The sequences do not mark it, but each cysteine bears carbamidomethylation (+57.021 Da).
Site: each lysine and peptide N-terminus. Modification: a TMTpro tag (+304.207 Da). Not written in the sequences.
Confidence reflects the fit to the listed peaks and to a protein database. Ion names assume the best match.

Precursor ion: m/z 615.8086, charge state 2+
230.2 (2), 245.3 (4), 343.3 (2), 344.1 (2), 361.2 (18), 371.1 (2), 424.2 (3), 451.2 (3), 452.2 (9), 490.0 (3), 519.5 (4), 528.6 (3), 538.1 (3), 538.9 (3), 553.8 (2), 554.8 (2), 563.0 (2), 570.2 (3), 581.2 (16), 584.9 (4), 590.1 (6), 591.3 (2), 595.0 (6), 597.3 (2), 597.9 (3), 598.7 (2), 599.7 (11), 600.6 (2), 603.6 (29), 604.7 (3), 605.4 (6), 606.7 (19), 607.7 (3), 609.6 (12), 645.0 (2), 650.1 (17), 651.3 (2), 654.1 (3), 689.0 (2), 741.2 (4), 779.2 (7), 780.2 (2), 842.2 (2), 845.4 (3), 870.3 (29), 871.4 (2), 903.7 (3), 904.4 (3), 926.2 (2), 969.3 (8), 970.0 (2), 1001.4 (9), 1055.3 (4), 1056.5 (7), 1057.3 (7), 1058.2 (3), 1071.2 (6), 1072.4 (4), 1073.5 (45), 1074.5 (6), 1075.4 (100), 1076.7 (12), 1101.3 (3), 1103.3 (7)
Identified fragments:
b4+: 870.3
p-H2O++: 606.7
y3+: 361.2
y5+: 650.1
b2+: 581.2
b1+: 452.2
b5+: 969.3
y6+: 779.2
b6+: 1056.5
b3+: 741.2
a1+: 424.2
y3-NH3+: 344.1
b4+ M+1: 871.4
y5+ M+1: 651.3
y6+ M+1: 780.2
Candidate: FECEVSR
Estimated probability: 0.99
Mods: only the fixed ones
Formula: C46[13C]7H84N12[15N]2O17S
Bonds covered: 6 of 6
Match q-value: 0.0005
Protein match: Titin (TTN, Q8WZ42)
Protein positions: 12786-12792
Measured neutral mass: 1229.603 Da
Order taken from the database: none

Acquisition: Species of origin: Homo sapiens. Digestion: trypsin. Note that the data were acquired on Orbitrap Fusion Lumos with CID fragmentation. Fragment m/z values are accurate only to about 0.5.